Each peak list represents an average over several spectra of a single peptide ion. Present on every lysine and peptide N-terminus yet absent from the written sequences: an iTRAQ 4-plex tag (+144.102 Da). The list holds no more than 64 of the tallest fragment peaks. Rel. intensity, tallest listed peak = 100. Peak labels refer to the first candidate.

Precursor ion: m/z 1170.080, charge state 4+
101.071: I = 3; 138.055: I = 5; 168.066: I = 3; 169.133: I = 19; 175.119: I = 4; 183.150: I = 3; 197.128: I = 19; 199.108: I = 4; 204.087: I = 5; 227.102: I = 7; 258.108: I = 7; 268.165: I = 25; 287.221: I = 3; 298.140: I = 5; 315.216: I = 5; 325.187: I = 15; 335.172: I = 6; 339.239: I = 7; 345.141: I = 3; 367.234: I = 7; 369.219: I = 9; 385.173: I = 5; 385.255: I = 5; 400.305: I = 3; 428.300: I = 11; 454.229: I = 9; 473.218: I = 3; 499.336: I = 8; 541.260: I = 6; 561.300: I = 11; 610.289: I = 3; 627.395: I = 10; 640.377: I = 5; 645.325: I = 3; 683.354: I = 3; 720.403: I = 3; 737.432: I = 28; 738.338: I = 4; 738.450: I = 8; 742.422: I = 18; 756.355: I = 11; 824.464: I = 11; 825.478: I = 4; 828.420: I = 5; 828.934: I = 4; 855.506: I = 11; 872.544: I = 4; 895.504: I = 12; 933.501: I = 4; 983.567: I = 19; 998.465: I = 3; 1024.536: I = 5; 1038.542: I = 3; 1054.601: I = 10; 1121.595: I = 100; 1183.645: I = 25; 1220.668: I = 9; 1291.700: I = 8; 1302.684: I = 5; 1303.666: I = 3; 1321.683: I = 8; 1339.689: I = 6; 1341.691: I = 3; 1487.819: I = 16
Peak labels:
mz,ion
175.119,y(1) +R
385.255,y(3) +PL
640.377,y(6) +PAS
737.432,y(7) +P
369.219,y(7)++
824.464,y(8) +S
895.504,y(9) +A
1024.536,y(10) +E
1121.595,y(11) +P
561.300,y(11)++
1220.668,y(12) +V
1291.700,y(13) +A
1487.819,y(15) +PV
315.216,b(2) +GL
428.300,b(3) +L
499.336,b(4) +A
627.395,b(5) +Q
742.422,b(6) +D
855.506,b(7) +L
983.567,b(8) +Q
1054.601,b(9) +A
1183.645,b(10) +E
720.403,y(7)-NH3
1339.689,b(12)-H3PO4
287.221,a(2)
400.305,a(3)
169.133,int PV-CO
197.128,int PV
199.108,int PE-CO
227.102,int PE
258.108,int QE
268.165,int APV
298.140,int PEA
325.187,int PVQ
345.141,int QES
367.234,int PVAV
385.173,int PEAS
454.229,int PVQE
541.260,int PVQES
101.071,imm Q
825.478,y(8) 13C
Peptide matches:
1. GLLAQDLQAESS[Phospho]PPAS[Phospho]PLLNGAPVQESSQPVAVPEASPPASPLR | 0.65
2. GLLAQDLQAES[Phospho]SPPAS[Phospho]PLLNGAPVQESSQPVAVPEASPPASPLR | 0.10
Localization is not certain.

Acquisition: Organism: Mus musculus. Fragmentation was done with HCD.